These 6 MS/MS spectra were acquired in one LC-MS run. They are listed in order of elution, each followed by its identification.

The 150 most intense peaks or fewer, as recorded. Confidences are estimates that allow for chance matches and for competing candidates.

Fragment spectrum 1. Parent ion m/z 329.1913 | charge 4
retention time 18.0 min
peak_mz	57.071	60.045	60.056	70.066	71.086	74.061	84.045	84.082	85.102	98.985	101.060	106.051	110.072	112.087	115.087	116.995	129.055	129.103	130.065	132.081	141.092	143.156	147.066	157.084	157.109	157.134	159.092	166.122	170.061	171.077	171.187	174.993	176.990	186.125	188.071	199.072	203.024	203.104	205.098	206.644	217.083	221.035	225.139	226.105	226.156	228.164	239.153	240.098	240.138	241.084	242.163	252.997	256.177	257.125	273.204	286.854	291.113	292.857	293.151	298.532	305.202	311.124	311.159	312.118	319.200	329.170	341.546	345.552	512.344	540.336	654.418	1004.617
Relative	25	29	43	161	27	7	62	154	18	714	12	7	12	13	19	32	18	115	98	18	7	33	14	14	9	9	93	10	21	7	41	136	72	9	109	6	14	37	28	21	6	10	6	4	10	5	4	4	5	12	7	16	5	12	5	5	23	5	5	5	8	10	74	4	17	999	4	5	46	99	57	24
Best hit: RVRAGPKKESW
Estimated confidence: strong, 90%
Also possible: none close
Molecular formula: C58H96N20O15
Protein match: RUS family member 1 (RUSF1, Q96GQ5)
Measured neutral mass: 1312.736 Da
Order taken from the database: R1-V2
Ions assigned: imm(P) = 70.066, imm(K-NH3) = 84.082, b_5 = 540.336, imm(W) = 159.092, imm(E-H2O) = 84.045, a_5 = 512.344, imm(S) = 60.045, y_1 = 205.098, b_9-H2O = 1004.617, b_3^2 = 206.644, b_6^2 = 319.200, imm(R-NH3) = 112.087, b_4^2 = 242.163, b_2 = 256.177, b_8^3 = 298.532, b_9^3 = 341.546, b_2-NH3 = 239.153

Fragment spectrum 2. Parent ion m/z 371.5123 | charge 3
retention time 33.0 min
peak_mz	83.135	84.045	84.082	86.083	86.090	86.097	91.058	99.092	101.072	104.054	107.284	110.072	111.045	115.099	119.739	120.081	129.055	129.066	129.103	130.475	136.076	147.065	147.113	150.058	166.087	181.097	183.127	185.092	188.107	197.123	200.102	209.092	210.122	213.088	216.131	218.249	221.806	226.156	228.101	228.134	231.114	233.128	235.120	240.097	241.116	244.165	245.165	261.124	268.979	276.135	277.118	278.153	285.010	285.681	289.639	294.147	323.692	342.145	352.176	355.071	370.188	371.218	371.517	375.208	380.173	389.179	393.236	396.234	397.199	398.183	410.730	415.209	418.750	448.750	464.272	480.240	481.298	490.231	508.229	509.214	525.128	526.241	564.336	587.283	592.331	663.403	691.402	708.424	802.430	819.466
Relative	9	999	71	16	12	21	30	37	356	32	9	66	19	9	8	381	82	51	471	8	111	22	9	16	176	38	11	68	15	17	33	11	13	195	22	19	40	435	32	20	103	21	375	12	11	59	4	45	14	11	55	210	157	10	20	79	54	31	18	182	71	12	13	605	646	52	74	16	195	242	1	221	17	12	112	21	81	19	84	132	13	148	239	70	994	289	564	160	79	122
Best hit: HPYQPDPKM
Estimated confidence: very strong, 99%
Also possible: none close
Molecular formula: C50H73N13O14S
Protein match: E3 SUMO-protein ligase CBX4 (CBX4, O00257)
Measured neutral mass: 1111.515 Da
Order taken from the database: H1-P2
Ions assigned: imm(Q-NH3) = 84.045, b_3-H2O = 380.173, y_3 = 375.208, b_2 = 235.120, imm(Q) = 101.072, b_3 = 398.183, y_2 = 278.153, b_4 = 526.241, b_4-NH3 = 509.214, imm(Y) = 136.076, b_4-H2O = 508.229, y_5^2 = 294.147, imm(K-NH3) = 84.082, y_5 = 587.283, imm(H) = 110.072, int(PYQ) = 389.179, y_2-NH3 = 261.124, imm(M) = 104.054, y_4 = 490.231, y_1 = 150.058, y_3^2 = 188.107
Likely also present: RVHAQVQQF [z=3] - y_1 = 166.087, b_3 = 393.236, b_4 = 464.272, b_5 = 592.331, b_6 = 691.402

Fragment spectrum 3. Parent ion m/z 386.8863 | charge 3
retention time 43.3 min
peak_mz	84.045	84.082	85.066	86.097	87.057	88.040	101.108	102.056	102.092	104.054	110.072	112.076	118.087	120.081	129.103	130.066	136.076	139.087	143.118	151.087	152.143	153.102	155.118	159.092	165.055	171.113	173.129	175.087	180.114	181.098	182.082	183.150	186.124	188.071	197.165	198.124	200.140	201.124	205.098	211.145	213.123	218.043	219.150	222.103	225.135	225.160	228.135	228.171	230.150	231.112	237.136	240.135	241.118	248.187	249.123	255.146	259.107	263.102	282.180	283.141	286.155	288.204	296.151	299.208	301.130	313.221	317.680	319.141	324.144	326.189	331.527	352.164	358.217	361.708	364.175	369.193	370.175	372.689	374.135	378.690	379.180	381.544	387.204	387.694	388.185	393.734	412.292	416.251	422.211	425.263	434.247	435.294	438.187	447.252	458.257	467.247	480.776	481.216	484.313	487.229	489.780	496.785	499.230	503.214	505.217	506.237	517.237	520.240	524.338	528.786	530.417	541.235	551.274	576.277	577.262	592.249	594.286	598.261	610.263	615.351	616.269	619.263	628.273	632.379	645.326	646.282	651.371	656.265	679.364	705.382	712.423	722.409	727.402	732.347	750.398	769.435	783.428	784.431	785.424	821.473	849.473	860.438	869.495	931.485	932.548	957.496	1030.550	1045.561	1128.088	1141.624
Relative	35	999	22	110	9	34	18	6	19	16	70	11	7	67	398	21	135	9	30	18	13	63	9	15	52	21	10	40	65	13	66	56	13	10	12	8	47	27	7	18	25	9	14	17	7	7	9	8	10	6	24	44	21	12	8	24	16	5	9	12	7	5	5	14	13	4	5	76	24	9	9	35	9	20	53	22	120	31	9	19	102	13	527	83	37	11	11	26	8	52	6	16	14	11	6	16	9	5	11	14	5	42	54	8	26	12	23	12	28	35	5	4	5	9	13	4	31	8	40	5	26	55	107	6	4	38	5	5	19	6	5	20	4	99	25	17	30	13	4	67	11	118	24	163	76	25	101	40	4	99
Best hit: KVAKINWHY
Estimated confidence: very strong, 99%
Also possible: none close
Molecular formula: C56H83N15O12
Protein match: Polyamine-transporting ATPase 13A3 (ATP13A3, Q9H7F0)
Measured neutral mass: 1157.637 Da
Order taken from the database: none
Ions assigned: imm(K-NH3) = 84.082, y_7 = 931.485, imm(Y) = 136.076, y_6 = 860.438, imm(L/I) = 86.097, y_8 = 1030.550, y_5 = 732.347, y_2 = 319.141, imm(H) = 110.072, y_1 = 182.082, y_4 = 619.263, y_3 = 505.217, b_2-NH3 = 211.145, a_1 = 101.108, imm(W) = 159.092, b_3 = 299.208, int(NWH) = 438.187, y_2-H2O = 301.130, int(VAKI) = 412.292, imm(N) = 87.057, b_3-NH3 = 282.180, b_8-NH3^2 = 480.776, b_2 = 228.171, y_6-NH3^2 = 422.211, int(INWH) = 551.274

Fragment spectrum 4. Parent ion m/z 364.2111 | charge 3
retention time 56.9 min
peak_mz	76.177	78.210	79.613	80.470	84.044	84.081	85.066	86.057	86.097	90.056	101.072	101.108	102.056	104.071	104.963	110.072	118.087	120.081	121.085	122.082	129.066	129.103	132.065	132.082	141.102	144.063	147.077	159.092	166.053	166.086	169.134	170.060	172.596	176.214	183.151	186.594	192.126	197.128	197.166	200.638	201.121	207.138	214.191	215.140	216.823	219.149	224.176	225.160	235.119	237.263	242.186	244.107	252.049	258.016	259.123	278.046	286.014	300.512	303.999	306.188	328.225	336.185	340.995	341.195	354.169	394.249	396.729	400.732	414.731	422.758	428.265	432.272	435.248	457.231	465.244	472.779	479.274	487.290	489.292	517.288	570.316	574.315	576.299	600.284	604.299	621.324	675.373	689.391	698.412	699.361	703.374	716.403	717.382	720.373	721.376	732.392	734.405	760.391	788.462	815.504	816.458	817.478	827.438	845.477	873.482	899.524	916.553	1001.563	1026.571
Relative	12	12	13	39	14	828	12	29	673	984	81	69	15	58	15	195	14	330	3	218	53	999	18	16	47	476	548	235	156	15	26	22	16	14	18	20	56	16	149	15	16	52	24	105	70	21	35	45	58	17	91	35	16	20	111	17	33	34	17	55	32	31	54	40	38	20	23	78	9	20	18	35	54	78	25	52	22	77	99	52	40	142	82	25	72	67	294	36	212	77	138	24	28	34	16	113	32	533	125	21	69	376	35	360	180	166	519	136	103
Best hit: KLWGGRFVGA
Estimated confidence: very strong, 99%
Also possible: none close
Molecular formula: C52H79N15O11
Protein match: Argininosuccinate lyase (ASL, P04424)
Measured neutral mass: 1089.611 Da
Order taken from the database: K1-L2, G4-R6
Ions assigned: y_1 = 90.056, imm(K-NH3) = 84.081, imm(L/I) = 86.097, y_2 = 147.077, a_7 = 817.478, b_7 = 845.477, imm(F) = 120.081, imm(W) = 159.092, b_6 = 698.412, b_9 = 1001.563, b_2 = 242.186, int(WGGR) = 457.231, a_1 = 101.108, y_2-H2O = 129.066, b_8^2 = 472.779, b_2-NH3 = 225.160, b_6-NH3^2 = 341.195, b_2-H2O = 224.176, a_2 = 214.191, b_3 = 428.265, b_7-NH3^2 = 414.731, imm(F) 13C = 121.085

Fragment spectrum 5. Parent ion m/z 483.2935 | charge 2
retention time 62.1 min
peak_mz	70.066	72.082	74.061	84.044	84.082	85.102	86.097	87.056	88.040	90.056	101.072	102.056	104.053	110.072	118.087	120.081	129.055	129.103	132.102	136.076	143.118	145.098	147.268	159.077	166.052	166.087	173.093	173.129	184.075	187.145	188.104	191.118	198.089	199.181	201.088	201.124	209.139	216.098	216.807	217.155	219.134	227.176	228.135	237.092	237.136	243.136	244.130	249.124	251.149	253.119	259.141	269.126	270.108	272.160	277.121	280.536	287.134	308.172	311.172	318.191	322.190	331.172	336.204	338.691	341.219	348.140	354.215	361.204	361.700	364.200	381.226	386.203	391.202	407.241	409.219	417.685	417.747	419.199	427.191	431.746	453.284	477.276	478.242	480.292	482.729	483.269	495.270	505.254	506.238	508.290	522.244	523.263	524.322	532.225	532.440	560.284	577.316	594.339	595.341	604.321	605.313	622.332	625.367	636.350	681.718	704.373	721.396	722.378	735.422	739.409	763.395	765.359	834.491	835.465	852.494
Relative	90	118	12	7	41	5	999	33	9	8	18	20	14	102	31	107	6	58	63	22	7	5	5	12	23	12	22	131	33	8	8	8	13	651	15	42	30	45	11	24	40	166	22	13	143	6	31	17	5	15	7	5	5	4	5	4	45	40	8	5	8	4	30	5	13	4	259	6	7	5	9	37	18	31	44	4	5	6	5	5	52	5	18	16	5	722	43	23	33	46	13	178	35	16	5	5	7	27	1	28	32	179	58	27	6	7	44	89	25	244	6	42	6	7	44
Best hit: LLNTAVHVV
Estimated confidence: very strong, 99%
Also possible: none close
Molecular formula: C44H76N12O12
Protein match: Very long chain fatty acid elongase 7 (ELOVL7, A1L3X0)
Measured neutral mass: 964.572 Da
Order taken from the database: none
Ions assigned: imm(L/I) = 86.097, a_2 = 199.181, y_3 = 354.215, y_7 = 739.409, b_2 = 227.176, int(VH) = 237.136, imm(V) = 72.082, imm(H) = 110.072, y_7-NH3 = 722.378, y_6 = 625.367, y_4 = 453.284, int(NT) = 216.098, int(NTA) = 287.134, y_8 = 852.494, int(TAVH) = 409.219, y_7-H2O = 721.396, int(AVH) = 308.172, int(NTAV) = 386.203, y_5 = 524.322, imm(N) = 87.056, int(AVHV) = 407.241, y_1 = 118.087, y_3-H2O = 336.204, int(VH-CO) = 209.139, y_2 = 217.155, int(TA) = 173.093, int(LN) = 228.135, b_3 = 341.219, int(NT-H2O) = 198.089, imm(T) = 74.061, int(NT-CO) = 188.104, y_8-NH3 = 835.465, y_7-NH3^2 = 361.700, y_8-H2O = 834.491, y_7-H2O^2 = 361.204, y_8-H2O^2 = 417.747, int(TA-CO) = 145.098, int(NTA-H2O) = 269.126, int(TAV) = 272.160

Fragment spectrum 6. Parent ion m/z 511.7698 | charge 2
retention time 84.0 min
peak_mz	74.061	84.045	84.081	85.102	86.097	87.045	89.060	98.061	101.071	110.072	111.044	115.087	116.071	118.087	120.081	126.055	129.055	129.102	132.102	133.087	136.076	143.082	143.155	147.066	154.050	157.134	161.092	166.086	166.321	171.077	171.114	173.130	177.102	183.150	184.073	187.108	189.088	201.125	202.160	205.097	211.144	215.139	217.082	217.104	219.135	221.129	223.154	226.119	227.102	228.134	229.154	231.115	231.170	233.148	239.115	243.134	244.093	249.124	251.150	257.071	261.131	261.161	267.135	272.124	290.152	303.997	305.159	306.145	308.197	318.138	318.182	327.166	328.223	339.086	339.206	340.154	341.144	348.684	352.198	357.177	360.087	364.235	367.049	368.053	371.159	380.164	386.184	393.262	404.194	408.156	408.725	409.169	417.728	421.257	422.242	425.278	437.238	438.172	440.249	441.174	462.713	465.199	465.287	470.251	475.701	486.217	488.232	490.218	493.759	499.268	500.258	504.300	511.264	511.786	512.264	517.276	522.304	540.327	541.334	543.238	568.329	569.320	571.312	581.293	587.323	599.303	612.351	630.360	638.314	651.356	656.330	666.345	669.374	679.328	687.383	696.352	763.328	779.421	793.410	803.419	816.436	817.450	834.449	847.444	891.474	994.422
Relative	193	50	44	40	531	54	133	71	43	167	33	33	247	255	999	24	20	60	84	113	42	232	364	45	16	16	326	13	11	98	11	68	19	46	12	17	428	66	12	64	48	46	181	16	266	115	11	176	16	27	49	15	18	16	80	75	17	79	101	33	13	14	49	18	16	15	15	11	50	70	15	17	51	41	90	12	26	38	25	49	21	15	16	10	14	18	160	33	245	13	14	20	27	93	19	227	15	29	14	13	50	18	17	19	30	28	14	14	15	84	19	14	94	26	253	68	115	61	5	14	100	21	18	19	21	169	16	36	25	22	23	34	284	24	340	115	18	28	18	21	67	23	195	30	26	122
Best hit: STFGLLHTF
Estimated confidence: very strong, 99%
Also possible: none close
Molecular formula: C49H71N11O13
Protein match: DmX-like protein 1 (DMXL1, Q9Y485)
Measured neutral mass: 1021.525 Da
Order taken from the database: S1-T2
Ions assigned: imm(F) = 120.081, imm(L/I) = 86.097, b_2 = 189.088, y_6 = 687.383, a_2 = 161.092, y_6-H2O = 669.374, y_3 = 404.194, y_7 = 834.449, imm(T) = 74.061, imm(H) = 110.072, y_3-H2O = 386.184, int(LH) = 251.150, b_2-H2O = 171.077, int(GLLH) = 421.257, y_4-H2O = 499.268, int(HT) = 239.115, y_2-H2O = 249.124, y_4 = 517.276, y_7-H2O = 816.436, int(FG) = 205.097, y_2 = 267.135, y_5 = 630.360, y_7^2 = 417.728, int(LHT) = 352.198, int(FG-CO) = 177.102, y_5-H2O = 612.351, int(LLH) = 364.235, int(FGL) = 318.182, y_7-H2O^2 = 408.725, y_1 = 166.086, int(TFG) = 306.145, int(GL) = 171.114, int(LH-CO) = 223.154

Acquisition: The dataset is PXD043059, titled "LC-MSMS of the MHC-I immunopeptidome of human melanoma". The sample originates from Homo sapiens. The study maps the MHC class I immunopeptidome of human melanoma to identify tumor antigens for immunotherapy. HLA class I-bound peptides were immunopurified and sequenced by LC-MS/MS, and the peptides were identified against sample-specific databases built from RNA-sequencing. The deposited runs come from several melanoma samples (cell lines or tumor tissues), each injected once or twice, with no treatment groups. Sample conditions: extract: MHC class I immunoprecipitated peptides. No protease was used to prepare these peptides. Acquisition instrument: orbitrap.